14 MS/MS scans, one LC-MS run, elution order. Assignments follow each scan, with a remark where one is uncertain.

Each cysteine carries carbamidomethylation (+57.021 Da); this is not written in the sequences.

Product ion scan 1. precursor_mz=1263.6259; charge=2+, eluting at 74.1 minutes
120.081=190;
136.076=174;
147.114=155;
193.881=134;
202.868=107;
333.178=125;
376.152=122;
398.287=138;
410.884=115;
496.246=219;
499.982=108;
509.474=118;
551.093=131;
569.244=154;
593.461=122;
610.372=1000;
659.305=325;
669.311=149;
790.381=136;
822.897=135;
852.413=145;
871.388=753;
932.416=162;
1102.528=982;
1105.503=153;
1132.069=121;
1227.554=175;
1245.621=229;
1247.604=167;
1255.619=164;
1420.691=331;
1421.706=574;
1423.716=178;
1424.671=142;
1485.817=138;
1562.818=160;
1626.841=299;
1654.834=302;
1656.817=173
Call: IKRPDPSSQSFSNPIPDYYGEK via the M+1 peak
Match confidence: 90%
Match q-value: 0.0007; Taxon: Candida albicans; Precursor neutral mass: 2525.237 Da (M+1 peak); Stretches of unproven order: I1-R3, P4-D5, P6-S8, Q9-I15, P16-D17, G20-E21
Labelled peaks: 120.081 (immonium F), 136.076 (immonium Y), 147.114 (y1), 333.178 (y3), 376.152 (PDY internal), 398.287 (b3), 496.246 (y4), 610.372 (b5), 659.305 (y5), 822.897 (y14^2+), 871.388 (y7), 1654.834 (b15)

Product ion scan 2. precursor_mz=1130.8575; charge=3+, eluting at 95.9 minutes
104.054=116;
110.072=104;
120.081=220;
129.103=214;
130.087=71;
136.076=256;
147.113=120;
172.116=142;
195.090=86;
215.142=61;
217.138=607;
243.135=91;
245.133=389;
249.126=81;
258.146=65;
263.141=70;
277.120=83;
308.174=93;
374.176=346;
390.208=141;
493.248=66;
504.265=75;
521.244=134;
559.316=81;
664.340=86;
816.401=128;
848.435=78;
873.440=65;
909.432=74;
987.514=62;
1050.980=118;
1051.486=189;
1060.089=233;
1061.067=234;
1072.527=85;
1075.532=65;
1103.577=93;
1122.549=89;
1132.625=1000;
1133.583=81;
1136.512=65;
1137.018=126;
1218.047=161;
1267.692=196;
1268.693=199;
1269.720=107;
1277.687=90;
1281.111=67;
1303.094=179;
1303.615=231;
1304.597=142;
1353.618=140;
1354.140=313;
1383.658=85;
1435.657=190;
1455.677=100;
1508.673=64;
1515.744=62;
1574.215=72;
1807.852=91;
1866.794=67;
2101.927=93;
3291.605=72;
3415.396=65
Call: MLEFYTGLYGNPHSSTHAYGWETDKEVEK via the M+1 peak
Match confidence: 90%
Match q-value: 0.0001; Taxon: Candida albicans; Precursor neutral mass: 3389.551 Da (M+1 peak); Stretches of unproven order: M1-L2, G7-L8, G10-N11, P12-A18, Y19-E22, T23-K25, E26-E28
Labelled peaks: 104.054 (immonium M), 110.072 (immonium H), 120.081 (immonium F), 129.103 (y1-H2O), 130.087 (y1-NH3), 136.076 (immonium Y), 147.113 (y1), 217.138 (a2), 245.133 (b2), 258.146 (y2-H2O), 308.174 (y5-NH3^2+), 374.176 (b3), 493.248 (a4), 504.265 (y4), 521.244 (b4), 848.435 (y7), 1050.980 (y18^2+), 1051.486 (y18^2+ iso1), 1136.512 (y20^2+), 1137.018 (y20^2+ iso1), 1218.047 (y21^2+), 1303.094 (y23^2+), 1353.618 (y24^2+), 1383.658 (y11), 1508.673 (y26^2+)

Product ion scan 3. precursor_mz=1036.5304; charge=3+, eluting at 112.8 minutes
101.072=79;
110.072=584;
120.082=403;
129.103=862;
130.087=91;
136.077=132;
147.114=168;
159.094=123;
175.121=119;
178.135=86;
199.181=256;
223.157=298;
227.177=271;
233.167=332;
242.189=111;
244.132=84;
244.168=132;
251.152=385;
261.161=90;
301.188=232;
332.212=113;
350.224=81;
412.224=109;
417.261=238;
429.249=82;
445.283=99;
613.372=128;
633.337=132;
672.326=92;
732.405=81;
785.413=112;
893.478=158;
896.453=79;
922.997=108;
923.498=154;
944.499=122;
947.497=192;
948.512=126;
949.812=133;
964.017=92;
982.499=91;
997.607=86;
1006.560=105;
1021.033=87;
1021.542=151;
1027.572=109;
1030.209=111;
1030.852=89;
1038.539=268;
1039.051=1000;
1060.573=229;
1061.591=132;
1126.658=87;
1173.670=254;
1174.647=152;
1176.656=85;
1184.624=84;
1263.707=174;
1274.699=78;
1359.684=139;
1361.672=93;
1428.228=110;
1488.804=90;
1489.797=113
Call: FIKDEASQFNSVNHN(+0.98)TFEGTLLAIQGPK via the M+1 peak
Match confidence: 65%
Alternative assignments: FIKDEASQFNSVN(+0.98)HNTFEGTLLAIQGPK via the M+1 peak - 15%; FIKDEASQFN(+0.98)SVNHNTFEGTLLAIQGPK via the M+1 peak - 5%
Taxon: Candida albicans; Precursor neutral mass: 3106.569 Da (M+1 peak)
Labelled peaks (top candidate): 101.072 (immonium Q), 110.072 (immonium H), 120.082 (immonium F), 129.103 (y1-H2O), 130.087 (y1-NH3), 147.114 (y1), 233.167 (a2), 244.132 (b4-NH3^2+), 244.168 (y2), 261.161 (b2), 301.188 (y3), 412.224 (y4-NH3), 429.249 (y4), 613.372 (y6), 633.337 (b5), 964.017 (y18^2+), 997.607 (y10), 1021.033 (y19^2+), 1021.542 (y19^2+ iso1), 1030.209 (precursor-H2O^3+), 1126.658 (y11), 1359.684 (y25^2+), 1489.797 (y14)

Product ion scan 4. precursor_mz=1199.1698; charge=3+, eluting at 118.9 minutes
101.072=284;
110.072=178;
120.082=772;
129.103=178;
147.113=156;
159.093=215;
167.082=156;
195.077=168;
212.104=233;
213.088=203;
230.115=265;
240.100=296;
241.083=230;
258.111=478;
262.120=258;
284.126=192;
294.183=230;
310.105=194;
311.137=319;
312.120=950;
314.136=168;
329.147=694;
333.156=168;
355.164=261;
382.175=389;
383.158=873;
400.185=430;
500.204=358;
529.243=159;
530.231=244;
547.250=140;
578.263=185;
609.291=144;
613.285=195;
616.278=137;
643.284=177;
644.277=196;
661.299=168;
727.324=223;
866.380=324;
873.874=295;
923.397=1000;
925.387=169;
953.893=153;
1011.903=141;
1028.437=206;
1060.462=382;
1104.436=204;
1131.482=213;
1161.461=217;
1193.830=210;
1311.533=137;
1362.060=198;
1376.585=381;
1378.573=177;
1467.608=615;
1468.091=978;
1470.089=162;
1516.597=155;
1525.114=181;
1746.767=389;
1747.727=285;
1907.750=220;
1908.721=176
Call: QEAAFNPDTGEIN(+0.98)WDCPCLGGMAHGPCGEEFK
Match confidence: 80%
Alternative assignments: another sequence or form - 20%
Precursor neutral mass: 3594.488 Da
Labelled peaks: 101.072 (a1), 110.072 (immonium H), 120.082 (immonium F), 129.103 (y1-H2O), 147.113 (y1), 159.093 (immonium W), 212.104 (NP internal), 213.088 (PD internal), 230.115 (a2), 240.100 (b2-H2O), 241.083 (b2-NH3), 258.111 (b2), 262.120 (FN internal), 294.183 (y2), 311.137 (b3-H2O), 312.120 (b3-NH3), 314.136 (PDT internal), 329.147 (b3), 333.156 (AFN internal), 382.175 (b4-H2O), 383.158 (b4-NH3), 400.185 (b4), 500.204 (PDTGE internal), 529.243 (b5-H2O), 530.231 (b5-NH3), 547.250 (b5), 609.291 (y5), 613.285 (PDTGEI internal), 643.284 (b6-H2O), 644.277 (b6-NH3), 661.299 (b6), 866.380 (y7), 873.874 (y16^2+), 923.397 (y8), 953.893 (y17^2+), 1060.462 (y9), 1104.436 (y19^2+), 1131.482 (y10), 1311.533 (y23^2+), 1362.060 (y24^2+), 1376.585 (y13), 1468.091 (y26^2+), 1516.597 (y27-NH3^2+), 1525.114 (y27^2+), 1746.767 (y16)

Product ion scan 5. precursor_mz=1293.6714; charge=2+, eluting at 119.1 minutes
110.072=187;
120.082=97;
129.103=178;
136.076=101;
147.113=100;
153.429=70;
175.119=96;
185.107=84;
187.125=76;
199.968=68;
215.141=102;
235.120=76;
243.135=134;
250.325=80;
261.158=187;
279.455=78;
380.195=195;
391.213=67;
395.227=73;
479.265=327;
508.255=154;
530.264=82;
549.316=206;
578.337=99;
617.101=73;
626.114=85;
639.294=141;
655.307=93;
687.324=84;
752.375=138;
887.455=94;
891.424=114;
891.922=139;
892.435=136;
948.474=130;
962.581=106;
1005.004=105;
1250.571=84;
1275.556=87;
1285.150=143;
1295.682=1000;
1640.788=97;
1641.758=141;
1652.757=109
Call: ELHQMLKEEELQ(+0.98)DSALLVFANK
Match confidence: 55%
Alternative assignments: ELHQMLKEEELQDSALLVFANK via the M+1 peak - 35%
Either deamidation, or the instrument picked a heavier isotope.
Taxon: Candida albicans; Precursor neutral mass: 2585.328 Da
Labelled peaks (top candidate): 110.072 (immonium H), 120.082 (immonium F), 129.103 (y1-H2O), 147.113 (y1), 215.141 (a2), 243.135 (b2), 261.158 (y2), 380.195 (b3), 479.265 (y4), 508.255 (b4), 578.337 (y5), 639.294 (b5), 752.375 (b6), 891.922 (b15^2+), 948.474 (b16^2+), 962.581 (y9), 1005.004 (b17^2+), 1250.571 (b10-NH3), 1285.150 (precursor-NH3^2+)

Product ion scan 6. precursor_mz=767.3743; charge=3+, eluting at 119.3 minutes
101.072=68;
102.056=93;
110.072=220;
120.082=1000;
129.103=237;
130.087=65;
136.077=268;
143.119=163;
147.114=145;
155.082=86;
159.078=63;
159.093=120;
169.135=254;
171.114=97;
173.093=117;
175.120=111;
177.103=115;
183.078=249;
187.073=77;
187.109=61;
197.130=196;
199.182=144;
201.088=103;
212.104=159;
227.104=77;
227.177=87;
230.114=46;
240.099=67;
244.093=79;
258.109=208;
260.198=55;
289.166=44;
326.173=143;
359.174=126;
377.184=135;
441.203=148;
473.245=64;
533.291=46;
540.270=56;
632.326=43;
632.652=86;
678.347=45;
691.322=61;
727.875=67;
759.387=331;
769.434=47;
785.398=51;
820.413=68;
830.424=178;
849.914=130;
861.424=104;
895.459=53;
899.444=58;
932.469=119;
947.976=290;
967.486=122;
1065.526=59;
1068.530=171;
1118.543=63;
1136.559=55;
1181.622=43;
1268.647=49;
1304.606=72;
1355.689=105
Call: EAGFPVEDVSSITHAPEMLGGR via the M+1 peak
Match confidence: 99%
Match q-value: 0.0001; Taxon: Candida albicans; Precursor neutral mass: 2299.101 Da (M+1 peak); Stretches of unproven order: E1-A2, P16-E17, M18-L19
Labelled peaks: 102.056 (a1), 110.072 (immonium H), 120.082 (immonium F), 143.119 (LG-CO internal), 169.135 (PV-CO internal), 171.114 (LG internal), 173.093 (a2), 175.120 (y1), 183.078 (b2-H2O), 187.109 (VS internal), 197.130 (PV internal), 201.088 (b2), 227.104 (PE internal), 230.114 (a3), 240.099 (b3-H2O), 258.109 (b3), 289.166 (y3), 326.173 (PVE internal), 359.174 (MLGG internal), 441.203 (PVED internal), 473.245 (FPVE internal), 533.291 (y5), 540.270 (PVEDV internal), 678.347 (y13^2+), 727.875 (y14^2+), 759.387 (y7), 785.398 (y15^2+), 830.424 (y8), 849.914 (y16^2+), 899.444 (y17^2+), 947.976 (y18^2+), 967.486 (y9), 1068.530 (y10), 1181.622 (y11), 1268.647 (y12), 1355.689 (y13)

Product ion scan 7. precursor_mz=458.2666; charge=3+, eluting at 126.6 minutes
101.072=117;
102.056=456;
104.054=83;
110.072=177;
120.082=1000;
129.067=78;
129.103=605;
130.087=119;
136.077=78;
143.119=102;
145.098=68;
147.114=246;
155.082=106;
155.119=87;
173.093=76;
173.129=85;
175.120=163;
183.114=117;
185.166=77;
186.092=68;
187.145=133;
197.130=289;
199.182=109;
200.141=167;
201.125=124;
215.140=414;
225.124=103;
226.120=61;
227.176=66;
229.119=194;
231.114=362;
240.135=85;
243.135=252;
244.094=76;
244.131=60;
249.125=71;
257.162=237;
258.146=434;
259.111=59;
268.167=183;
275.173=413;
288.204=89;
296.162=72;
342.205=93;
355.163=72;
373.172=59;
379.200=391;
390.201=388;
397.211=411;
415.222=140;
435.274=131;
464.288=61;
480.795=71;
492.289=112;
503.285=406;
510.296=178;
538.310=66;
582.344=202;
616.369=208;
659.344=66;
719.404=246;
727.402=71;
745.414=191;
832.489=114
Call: ELATIVEIIDQK via the M+1 peak
Match confidence: 99%
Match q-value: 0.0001; Taxon: Candida albicans; Precursor neutral mass: 1371.778 Da (M+1 peak); Stretches of unproven order: E1-L2, A3-T4, I5-V6
Labelled peaks: 101.072 (immonium Q), 102.056 (a1), 129.103 (y1-H2O), 130.087 (y1-NH3), 147.114 (y1), 215.140 (a2), 225.124 (b2-H2O), 243.135 (b2), 257.162 (y2-H2O), 258.146 (y2-NH3), 275.173 (y2), 296.162 (b3-H2O), 342.205 (IVE internal), 373.172 (y3-NH3), 390.201 (y3), 397.211 (b4-H2O), 415.222 (b4), 503.285 (y4), 510.296 (b5-H2O), 616.369 (y5), 727.402 (y6-H2O), 745.414 (y6)

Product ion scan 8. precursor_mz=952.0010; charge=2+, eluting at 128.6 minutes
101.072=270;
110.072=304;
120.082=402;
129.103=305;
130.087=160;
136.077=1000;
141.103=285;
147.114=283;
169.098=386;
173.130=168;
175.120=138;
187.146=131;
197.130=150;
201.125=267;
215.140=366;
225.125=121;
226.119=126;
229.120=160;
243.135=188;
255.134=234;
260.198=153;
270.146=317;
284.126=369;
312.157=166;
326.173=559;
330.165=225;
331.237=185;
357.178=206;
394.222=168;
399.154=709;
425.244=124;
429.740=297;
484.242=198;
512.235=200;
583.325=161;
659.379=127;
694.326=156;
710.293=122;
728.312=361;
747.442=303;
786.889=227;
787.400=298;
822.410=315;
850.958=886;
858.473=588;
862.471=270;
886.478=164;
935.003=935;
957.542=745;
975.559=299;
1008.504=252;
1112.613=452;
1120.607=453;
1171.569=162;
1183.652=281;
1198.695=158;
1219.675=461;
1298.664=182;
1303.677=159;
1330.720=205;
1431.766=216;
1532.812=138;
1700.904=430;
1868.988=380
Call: STVAQLVQTLEQHDALK and a sodium ion in place of a proton (+21.982 Da), position not fixed by the fragments
Match confidence: 30%
Alternative assignments: another sequence or form - 70%
Precursor neutral mass: 1901.987 Da
Labelled peaks: 101.072 (immonium Q), 110.072 (immonium H), 129.103 (y1-H2O), 130.087 (y1-NH3), 147.114 (y1), 260.198 (y2), 270.146 (b3-H2O), 331.237 (y3), 583.325 (y5), 786.889 (b14^2+), 822.410 (b15^2+), 1303.677 (y11)

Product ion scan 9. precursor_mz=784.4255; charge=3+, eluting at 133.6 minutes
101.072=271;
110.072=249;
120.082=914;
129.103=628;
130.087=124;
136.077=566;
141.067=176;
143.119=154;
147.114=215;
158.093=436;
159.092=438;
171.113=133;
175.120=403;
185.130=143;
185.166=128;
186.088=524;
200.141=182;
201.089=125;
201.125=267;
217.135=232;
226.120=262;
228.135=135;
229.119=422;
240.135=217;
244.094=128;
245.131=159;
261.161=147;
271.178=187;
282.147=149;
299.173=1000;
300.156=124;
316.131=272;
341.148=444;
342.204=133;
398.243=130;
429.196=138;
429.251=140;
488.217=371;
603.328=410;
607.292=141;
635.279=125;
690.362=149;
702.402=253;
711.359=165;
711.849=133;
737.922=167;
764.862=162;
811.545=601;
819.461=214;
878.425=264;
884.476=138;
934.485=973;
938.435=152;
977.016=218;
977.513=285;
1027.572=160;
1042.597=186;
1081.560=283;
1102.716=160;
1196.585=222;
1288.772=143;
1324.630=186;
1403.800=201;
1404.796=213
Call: NALVWEYAN(+0.98)GEYKPTLVLLR via the M+1 peak
Match confidence: 85%
Alternative assignments: another sequence or form - 15%
Taxon: Candida albicans; Precursor neutral mass: 2350.255 Da (M+1 peak); Stretches of unproven order: N1-A2, W5-E6, G10-E11, Y12-K13, P14-L19
Labelled peaks: 136.077 (immonium Y), 158.093 (a2), 159.092 (immonium W), 175.120 (y1), 186.088 (b2), 244.094 (AN(+0.98)G internal), 271.178 (a3), 282.147 (b3-NH3), 299.173 (b3), 398.243 (b4), 702.402 (y12^2+), 737.922 (y13^2+), 811.545 (y7), 819.461 (y14^2+), 977.016 (y16^2+), 977.513 (y16^2+ iso1), 1102.716 (y9), 1288.772 (y11), 1403.800 (y12), 1404.796 (y12 iso1)

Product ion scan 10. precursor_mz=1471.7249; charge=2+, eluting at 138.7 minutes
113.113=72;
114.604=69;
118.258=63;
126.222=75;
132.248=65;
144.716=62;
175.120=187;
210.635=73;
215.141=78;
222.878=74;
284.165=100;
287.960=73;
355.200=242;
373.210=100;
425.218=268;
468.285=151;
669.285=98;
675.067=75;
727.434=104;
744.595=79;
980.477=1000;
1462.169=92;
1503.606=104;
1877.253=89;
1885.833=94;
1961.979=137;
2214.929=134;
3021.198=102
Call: SALTIQLIQSHFVDEYDPTIEDSYR via the M+2 peak
Match confidence: 80%
Alternative assignments: SALTIQLIQ(+0.98)SHFVDEYDPTIEDSYR via the M+1 peak - 5%
Either deamidation, or the instrument picked a heavier isotope.
Taxon: Candida albicans; Precursor neutral mass: 2941.435 Da (M+2 peak)
Labelled peaks (top candidate): 175.120 (y1), 215.141 (LT internal), 355.200 (b4-H2O), 373.210 (b4), 425.218 (y3), 468.285 (b5-H2O), 669.285 (y5), 727.434 (b7), 980.477 (y8), 1885.833 (y15)

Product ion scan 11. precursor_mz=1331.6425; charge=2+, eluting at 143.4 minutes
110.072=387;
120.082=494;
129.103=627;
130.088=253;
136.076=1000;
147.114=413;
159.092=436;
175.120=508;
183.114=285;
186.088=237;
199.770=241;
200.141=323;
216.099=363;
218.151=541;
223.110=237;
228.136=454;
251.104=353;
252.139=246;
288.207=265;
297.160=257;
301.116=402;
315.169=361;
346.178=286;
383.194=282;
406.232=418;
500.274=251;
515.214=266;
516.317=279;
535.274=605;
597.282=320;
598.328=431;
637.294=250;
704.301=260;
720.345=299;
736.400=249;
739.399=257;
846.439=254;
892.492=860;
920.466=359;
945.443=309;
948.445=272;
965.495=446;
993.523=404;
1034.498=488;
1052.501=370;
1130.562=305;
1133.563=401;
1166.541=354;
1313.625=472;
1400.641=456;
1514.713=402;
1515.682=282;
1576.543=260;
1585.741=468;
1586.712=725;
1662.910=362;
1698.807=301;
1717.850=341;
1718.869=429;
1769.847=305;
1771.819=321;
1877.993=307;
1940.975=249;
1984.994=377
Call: QVSYEDGLALANSFNCPFLETSAK via the M+1 peak
Match confidence: 99%
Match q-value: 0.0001; Taxon: Candida albicans; Precursor neutral mass: 2661.270 Da (M+1 peak); Stretches of unproven order: Q1-V2, Y4-L8, P17-L19, T21-S22
Labelled peaks: 120.082 (immonium F), 129.103 (y1-H2O), 130.088 (y1-NH3), 136.076 (immonium Y), 147.114 (y1), 186.088 (AN internal), 200.141 (a2), 218.151 (y2), 223.110 (SY-CO internal), 228.136 (b2), 251.104 (SY internal), 297.160 (b3-H2O), 315.169 (b3), 406.232 (y4), 535.274 (y5), 704.301 (b6-H2O), 892.492 (y8), 945.443 (b9-H2O), 1034.498 (y9-H2O), 1052.501 (y9), 1130.562 (b11-NH3), 1166.541 (y10), 1313.625 (y11), 1400.641 (y12), 1514.713 (y13), 1585.741 (y14), 1698.807 (y15), 1769.847 (y16)

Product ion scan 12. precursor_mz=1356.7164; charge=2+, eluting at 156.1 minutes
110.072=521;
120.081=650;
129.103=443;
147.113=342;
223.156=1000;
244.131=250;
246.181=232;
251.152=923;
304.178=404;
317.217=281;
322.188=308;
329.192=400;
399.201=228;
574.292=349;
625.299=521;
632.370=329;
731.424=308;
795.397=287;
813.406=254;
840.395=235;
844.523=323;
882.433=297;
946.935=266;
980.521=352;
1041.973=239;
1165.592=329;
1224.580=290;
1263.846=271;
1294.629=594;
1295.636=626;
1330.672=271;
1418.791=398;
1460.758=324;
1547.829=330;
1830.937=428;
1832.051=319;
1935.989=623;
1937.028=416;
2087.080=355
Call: HIASTN(+0.98)GLSPSVEPYVVDLVSEVAVK via the M+1 peak
Match confidence: 85%
Alternative assignments: another sequence or form - 15%
Taxon: Candida albicans; Precursor neutral mass: 2711.418 Da (M+1 peak); Stretches of unproven order: H1-I2, S4-N6, G7-L8, P10-V12, P14-D18, S21-V23
Labelled peaks: 110.072 (immonium H), 129.103 (y1-H2O), 147.113 (y1), 223.156 (a2), 246.181 (y2), 251.152 (b2), 304.178 (b3-H2O), 317.217 (y3), 322.188 (b3), 574.292 (PYVVD internal), 625.299 (b6), 632.370 (y6), 731.424 (y7), 795.397 (b8), 844.523 (y8), 882.433 (b9), 1165.592 (b12), 1294.629 (b13), 1295.636 (b13 iso1)

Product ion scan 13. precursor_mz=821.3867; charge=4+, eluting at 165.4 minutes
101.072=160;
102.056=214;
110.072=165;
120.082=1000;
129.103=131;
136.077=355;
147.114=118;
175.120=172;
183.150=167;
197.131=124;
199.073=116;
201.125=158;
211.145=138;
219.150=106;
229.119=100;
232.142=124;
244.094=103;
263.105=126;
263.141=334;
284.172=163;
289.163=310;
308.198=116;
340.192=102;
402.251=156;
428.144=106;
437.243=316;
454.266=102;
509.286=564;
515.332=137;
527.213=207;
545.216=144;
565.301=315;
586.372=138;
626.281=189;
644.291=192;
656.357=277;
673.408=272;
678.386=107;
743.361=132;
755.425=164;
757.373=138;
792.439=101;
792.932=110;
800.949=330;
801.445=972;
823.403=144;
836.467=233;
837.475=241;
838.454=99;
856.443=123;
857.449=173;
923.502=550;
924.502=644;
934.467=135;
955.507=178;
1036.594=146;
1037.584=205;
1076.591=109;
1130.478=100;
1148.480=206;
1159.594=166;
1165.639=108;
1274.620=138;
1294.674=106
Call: LGLSGGGDM(+15.99)AGSEIADFVENADGFAEVFPQHK via the M+1 peak
Match confidence: 90%
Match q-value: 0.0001; Taxon: Candida albicans; Precursor neutral mass: 3281.518 Da (M+1 peak); Stretches of unproven order: L1-A21, G23-F24, A25-E26, P29-Q30
Labelled peaks: 101.072 (immonium Q), 102.056 (immonium E), 110.072 (immonium H), 120.082 (immonium F), 129.103 (y1-H2O), 147.114 (y1), 244.094 (ADG internal), 284.172 (y2), 509.286 (y4), 656.357 (y5), 755.425 (y6), 955.507 (y8), 1130.478 (b13-H2O), 1159.594 (y10), 1274.620 (y11)

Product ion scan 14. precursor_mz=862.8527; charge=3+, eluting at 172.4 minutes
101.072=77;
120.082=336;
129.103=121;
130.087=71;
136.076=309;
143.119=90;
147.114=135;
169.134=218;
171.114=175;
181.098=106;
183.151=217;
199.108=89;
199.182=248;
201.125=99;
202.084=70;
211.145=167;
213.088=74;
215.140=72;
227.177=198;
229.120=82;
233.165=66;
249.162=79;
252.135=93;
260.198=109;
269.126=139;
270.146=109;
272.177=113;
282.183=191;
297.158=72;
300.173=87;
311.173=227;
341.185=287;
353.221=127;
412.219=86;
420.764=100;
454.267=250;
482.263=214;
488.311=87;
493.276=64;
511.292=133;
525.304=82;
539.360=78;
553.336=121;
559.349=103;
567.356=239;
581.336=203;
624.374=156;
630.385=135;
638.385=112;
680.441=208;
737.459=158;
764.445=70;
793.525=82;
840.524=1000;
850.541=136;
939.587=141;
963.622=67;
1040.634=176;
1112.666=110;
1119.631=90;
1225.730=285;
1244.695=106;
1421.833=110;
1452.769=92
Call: VAPTAAILIISNPVNATVPIAAEVLK via the M+1 peak
Match confidence: 98%
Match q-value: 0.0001; Taxon: Candida albicans; Precursor neutral mass: 2585.536 Da (M+1 peak); Stretches of unproven order: V1-A2, P3-A6, S11-N12, P13-V14, N15-A16, P19-I20, E23-V24
Labelled peaks: 129.103 (y1-H2O), 130.087 (y1-NH3), 143.119 (a2), 147.114 (y1), 171.114 (b2), 252.135 (APT-H2O internal), 260.198 (y2), 270.146 (APT internal), 282.183 (PIA internal), 311.173 (NPV internal), 341.185 (APTA internal), 353.221 (PIAA internal), 412.219 (ISNP internal), 420.764 (y8^2+), 454.267 (PTAAI internal), 482.263 (PIAAE internal), 488.311 (y4), 493.276 (b6-H2O), 511.292 (b6), 559.349 (y5), 567.356 (PTAAIL internal), 581.336 (PIAAEV internal), 624.374 (b7), 630.385 (y6), 737.459 (b8), 840.524 (y8), 850.541 (b9), 939.587 (y9), 963.622 (b10), 1040.634 (y10), 1225.730 (y12), 1421.833 (y14)

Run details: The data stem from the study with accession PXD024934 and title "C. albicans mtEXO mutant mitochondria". Species of origin: Candida albicans. Isolated mitochondria; filter-aided sample preparation with trypsin digestion on 30 kDa spin filters; LC-MS/MS on an LTQ Orbitrap Elite. Experimental condition: material: isolated mitochondria; extract: FASP trypsin digest. Digested with trypsin. The instrument in this experiment was LTQ Orbitrap Elite; ions were fragmented by HCD.